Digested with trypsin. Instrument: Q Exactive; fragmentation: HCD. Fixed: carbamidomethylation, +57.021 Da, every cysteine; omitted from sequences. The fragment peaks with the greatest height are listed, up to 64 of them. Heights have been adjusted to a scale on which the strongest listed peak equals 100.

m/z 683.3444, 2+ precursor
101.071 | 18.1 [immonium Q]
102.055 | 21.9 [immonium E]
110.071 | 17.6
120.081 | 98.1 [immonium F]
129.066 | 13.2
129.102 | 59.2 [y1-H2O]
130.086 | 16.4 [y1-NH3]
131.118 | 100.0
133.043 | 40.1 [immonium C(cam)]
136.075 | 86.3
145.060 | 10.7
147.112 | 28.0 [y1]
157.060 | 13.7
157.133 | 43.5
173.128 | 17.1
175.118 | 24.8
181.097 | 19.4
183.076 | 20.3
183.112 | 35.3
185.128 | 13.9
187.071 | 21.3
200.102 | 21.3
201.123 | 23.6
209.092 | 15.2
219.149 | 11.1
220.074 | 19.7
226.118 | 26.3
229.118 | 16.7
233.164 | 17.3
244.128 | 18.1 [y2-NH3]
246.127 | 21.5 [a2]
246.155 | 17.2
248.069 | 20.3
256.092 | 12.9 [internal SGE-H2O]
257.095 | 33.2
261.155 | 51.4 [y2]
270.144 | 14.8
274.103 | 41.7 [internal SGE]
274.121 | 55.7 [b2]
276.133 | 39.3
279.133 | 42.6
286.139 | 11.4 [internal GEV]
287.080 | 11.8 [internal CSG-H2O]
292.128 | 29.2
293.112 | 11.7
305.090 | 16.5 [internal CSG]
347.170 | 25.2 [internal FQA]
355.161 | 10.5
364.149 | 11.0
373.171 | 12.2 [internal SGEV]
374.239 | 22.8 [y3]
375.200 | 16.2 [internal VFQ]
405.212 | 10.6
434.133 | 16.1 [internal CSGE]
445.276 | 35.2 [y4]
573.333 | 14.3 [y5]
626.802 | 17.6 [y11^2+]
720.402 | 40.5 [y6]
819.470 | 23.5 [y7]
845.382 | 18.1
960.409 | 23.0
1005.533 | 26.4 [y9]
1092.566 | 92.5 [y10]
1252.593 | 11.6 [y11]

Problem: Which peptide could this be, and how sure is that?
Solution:
  ICSGEVFQALNK (0.99)